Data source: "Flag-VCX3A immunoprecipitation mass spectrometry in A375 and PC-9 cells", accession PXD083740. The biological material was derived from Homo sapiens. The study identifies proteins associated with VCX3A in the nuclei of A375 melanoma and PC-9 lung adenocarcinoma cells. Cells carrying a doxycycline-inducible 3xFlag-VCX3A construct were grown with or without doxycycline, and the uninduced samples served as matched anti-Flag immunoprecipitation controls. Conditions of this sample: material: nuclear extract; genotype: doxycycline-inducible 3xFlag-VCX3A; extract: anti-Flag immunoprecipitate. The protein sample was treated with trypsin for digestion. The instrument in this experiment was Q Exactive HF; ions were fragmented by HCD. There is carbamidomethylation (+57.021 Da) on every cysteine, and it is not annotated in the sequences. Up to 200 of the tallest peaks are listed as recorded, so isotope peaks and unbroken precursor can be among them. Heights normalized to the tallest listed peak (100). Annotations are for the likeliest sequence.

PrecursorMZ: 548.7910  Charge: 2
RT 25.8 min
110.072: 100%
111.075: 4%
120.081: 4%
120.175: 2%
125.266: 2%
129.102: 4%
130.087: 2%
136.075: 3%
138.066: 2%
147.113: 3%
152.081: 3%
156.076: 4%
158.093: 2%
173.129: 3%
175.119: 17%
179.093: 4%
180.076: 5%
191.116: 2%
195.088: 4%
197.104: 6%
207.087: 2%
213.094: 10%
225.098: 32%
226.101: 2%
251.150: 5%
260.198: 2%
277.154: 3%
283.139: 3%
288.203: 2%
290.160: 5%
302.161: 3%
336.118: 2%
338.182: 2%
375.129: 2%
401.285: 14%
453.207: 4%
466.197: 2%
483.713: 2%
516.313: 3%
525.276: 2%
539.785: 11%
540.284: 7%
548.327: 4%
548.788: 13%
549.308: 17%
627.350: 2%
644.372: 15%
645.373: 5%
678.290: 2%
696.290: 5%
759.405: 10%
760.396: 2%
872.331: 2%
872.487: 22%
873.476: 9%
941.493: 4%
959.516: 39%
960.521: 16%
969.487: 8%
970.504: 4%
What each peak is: y1 175.119, y2 288.203, y3 401.285, y4 516.313, y5 644.372, y6 759.405, y7 872.487, y8 959.516, b2 225.098, b3 338.182, b4 453.207, b6 696.290, y1-NH3 158.093, y5-NH3 627.350, b2-H2O 207.087, b6-H2O 678.290, a2 197.104, p-H2O²⁺ 539.785, p²⁺ 548.788, imm H 110.072, imm H iso1 111.075, b2 iso1 226.101, p-H2O²⁺ iso1 540.284, y5 iso1 645.373, y8 iso1 960.521
Match: HSLDQDLLR 0.99
Molecular formula: C46H77N15O16; Monoisotopic mass: 1095.5673 Da; Precursor mass error: +0.2 ppm; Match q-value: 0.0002; Source protein: Serine/threonine-protein kinase TAO2 (TAOK2, Q9UL54); Residues: 655-663; Residues the ladder does not order: none